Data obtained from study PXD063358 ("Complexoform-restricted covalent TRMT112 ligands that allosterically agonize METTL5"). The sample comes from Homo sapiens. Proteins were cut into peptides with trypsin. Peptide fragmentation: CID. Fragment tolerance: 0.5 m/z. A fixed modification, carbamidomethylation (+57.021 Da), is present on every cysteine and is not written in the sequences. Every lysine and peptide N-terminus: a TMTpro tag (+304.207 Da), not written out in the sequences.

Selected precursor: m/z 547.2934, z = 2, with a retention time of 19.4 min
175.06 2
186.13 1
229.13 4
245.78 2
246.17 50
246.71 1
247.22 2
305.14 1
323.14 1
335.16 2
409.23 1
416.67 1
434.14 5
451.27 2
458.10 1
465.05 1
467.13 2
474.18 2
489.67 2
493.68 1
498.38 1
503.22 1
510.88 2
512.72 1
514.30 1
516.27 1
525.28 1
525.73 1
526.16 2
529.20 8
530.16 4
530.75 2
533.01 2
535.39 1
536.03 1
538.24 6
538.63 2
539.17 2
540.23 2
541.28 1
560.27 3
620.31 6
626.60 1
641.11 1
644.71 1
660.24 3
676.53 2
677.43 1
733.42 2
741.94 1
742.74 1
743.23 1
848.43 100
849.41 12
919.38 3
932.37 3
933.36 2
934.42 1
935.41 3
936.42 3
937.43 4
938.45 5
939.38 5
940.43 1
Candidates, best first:
1. EGELDAR [probable, 85%]
Modified residues: only the fixed ones | Calculated mass: 1092.5736 Da | Intensity explained: 64% | Source protein: Sororin (CDCA5, Q96FF9) | Location: 128-134 | Taxon: Homo sapiens | Order not fixed by the main ion series: G2-E3, L4-D5
Identified fragments: 848.43 -> b5 | 246.17 -> y2 | 849.41 -> b5+i | 538.24 -> precursor-H2O^2 | 620.31 -> b3 | 434.14 -> b1 | 660.24 -> y6 | 919.38 -> b6 | 175.06 -> y1 | 474.18 -> y4